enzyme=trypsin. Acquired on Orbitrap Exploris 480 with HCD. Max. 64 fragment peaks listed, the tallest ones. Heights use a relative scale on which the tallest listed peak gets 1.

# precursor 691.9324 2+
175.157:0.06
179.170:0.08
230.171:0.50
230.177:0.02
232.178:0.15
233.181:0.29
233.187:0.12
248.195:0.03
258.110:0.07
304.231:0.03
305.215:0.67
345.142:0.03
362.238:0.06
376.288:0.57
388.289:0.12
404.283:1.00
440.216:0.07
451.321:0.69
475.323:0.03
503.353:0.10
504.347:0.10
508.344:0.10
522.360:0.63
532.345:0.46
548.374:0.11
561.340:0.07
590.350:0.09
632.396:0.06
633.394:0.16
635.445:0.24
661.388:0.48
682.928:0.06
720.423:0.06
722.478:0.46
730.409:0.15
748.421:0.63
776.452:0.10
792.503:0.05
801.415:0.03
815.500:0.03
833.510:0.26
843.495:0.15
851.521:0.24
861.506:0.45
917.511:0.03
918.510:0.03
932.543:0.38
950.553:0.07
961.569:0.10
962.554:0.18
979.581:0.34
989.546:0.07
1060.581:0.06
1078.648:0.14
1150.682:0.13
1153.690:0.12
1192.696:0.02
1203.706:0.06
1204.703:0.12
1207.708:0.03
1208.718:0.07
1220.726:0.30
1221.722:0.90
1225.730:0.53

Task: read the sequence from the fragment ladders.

For the precursor at m/z 691.9324 in charge state 2+, the neutral mass is 1381.850 Da.

From a start of water plus a proton (19.018), the y ions read from the C-terminal end:
y1 451.321: +432.303 = K(+304.21)
y2 522.360: +71.039 = A
y3 635.445: +113.085 = L/I
y4 722.478: +87.033 = S
y5 851.521: +129.043 = E
y6 979.581: +128.060 = Q
The gap from the last y ion to the whole peptide (MH+) is 403.28, which corresponds to V with the terminal +304.21

Reading the b ions from the N-terminus, with a proton (1.007) as the start:
b1 404.283: +403.276 = V with the terminal +304.21
b2 532.345: +128.062 = Q
b3 661.388: +129.043 = E
b4 748.421: +87.033 = S
b5 861.506: +113.085 = L/I
b6 932.543: +71.037 = A
Spacing between the final b ion and MH+ minus water: 432.30 = K(+304.21)

The matching peptide is (+304.21)-VQESLAK(+304.21); 1381.843 Da is its calculated mass. The ladders do not distinguish L from I.

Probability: 0.99
Ions assigned: 258.110 internal-QE, 305.215 tag ion, 345.142 internal-QES, 376.288 a1, 404.283 b1, 451.321 y1, 504.347 a2, 522.360 y2, 532.345 b2, 633.394 a3, 635.445 y3, 661.388 b3, 682.928 p-H2O²⁺, 720.423 a4, 722.478 y4, 730.409 b4-H2O, 748.421 b4, 833.510 y5-H2O, 843.495 b5-H2O, 851.521 y5, 861.506 b5, 932.543 b6, 961.569 y6-H2O, 962.554 y6-NH3, 979.581 y6